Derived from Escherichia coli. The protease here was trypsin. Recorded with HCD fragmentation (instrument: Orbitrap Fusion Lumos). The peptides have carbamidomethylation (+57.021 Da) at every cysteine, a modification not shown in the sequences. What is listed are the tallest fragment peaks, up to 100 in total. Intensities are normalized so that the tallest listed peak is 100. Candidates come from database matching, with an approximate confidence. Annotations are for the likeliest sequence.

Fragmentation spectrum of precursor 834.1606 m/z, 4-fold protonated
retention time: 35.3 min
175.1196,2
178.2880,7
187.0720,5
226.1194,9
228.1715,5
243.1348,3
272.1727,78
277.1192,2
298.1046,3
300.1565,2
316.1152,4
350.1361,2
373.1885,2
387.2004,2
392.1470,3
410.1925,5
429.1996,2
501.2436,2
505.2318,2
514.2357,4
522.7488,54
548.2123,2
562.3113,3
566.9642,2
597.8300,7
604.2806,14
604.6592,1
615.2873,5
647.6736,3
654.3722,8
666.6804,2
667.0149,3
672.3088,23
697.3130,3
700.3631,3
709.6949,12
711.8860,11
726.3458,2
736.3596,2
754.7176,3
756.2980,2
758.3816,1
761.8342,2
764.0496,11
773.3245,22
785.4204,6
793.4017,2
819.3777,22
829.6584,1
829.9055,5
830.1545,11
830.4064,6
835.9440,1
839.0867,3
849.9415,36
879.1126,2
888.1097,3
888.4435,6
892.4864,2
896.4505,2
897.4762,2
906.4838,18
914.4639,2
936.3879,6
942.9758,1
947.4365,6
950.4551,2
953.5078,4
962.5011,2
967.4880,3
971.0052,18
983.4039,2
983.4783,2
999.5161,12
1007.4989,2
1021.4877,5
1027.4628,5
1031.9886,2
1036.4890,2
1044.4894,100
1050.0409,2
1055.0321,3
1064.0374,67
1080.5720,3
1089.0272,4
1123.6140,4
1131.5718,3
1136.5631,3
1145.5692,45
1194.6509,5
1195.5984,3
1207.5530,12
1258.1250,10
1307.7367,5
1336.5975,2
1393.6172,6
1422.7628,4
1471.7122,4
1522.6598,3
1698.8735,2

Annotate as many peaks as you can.
  175.1196 y(1) +R
  272.1727 y(2) +P
  387.2004 y(3) +D
  501.2436 y(4) +N
  615.2873 y(5) +N
  672.3088 y(6) +G
  819.3777 y(7) +F
  410.1925 y(7)++
  947.4365 y(8) +Q
  1044.4894 y(9) +P
  522.7488 y(9)++
  1207.5530 y(10) +Y
  604.2806 y(10)++
  1336.5975 y(11) +E
  1393.6172 y(12) +G
  697.3130 y(12)++
  1522.6598 y(13) +E
  761.8342 y(13)++
  228.1715 b(2) +VK
  953.5078 b(8)
  1123.6140 b(10) +GL
  562.3113 b(10)++
  1194.6509 b(11) +A
  597.8300 b(11)++
  1307.7367 b(12) +I
  654.3722 b(12)++
  1422.7628 b(13) +D
  711.8860 b(13)++
  785.4204 b(14)++ +F
  1698.8735 b(15) +E
  849.9415 b(15)++
  566.9642 b(15)+++
  906.4838 b(16)++ +I
  604.6592 b(16)+++
  971.0052 b(17)++ +E
  647.6736 b(17)+++
  999.5161 b(18)++ +G
  666.6804 b(18)+++
  1064.0374 b(19)++ +E
  709.6949 b(19)+++
  1145.5692 b(20)++ +Y
  764.0496 b(20)+++
  1258.1250 b(22)++ +PQ
  839.0867 b(22)+++
  888.1097 b(23)+++ +F
  1021.4877 b(27)+++
  1027.4628 y(9)-NH3
  514.2357 y(9)-NH3++
  897.4762 b(16)-H2O++
  962.5011 b(17)-NH3++
  1055.0321 b(19)-H2O++
  1136.5631 b(20)-H2O++
  829.6584 p-H2O++++
  829.9055 p-NH3++++
  187.0720 int. EG
  226.1194 int. PQ
  243.1348 int. EI
  277.1192 int. FE
  298.1046 int. EGE-H2O
  300.1565 int. AID
  316.1152 int. EGE
  350.1361 int. GEY
  373.1885 int. PQF
  392.1470 int. DFE
  429.1996 int. EIEG
  505.2318 int. IDFE
  726.3458 int. PIRDED
  667.0149 b(18)+++ M+1
  830.1545 p-NH3++++ M+1
  830.4064 p-NH3++++ M+2
  888.4435 b(23)+++ M+1

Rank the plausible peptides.
VKPIRDEDGLAIDFEIEGEYPQFGNNDPR
Certainty: firm, 99%

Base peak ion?
The peak at m/z 1044.4894 comes from y(9), that is, the last 9 residues (PQFGNNDPR), charge 1+.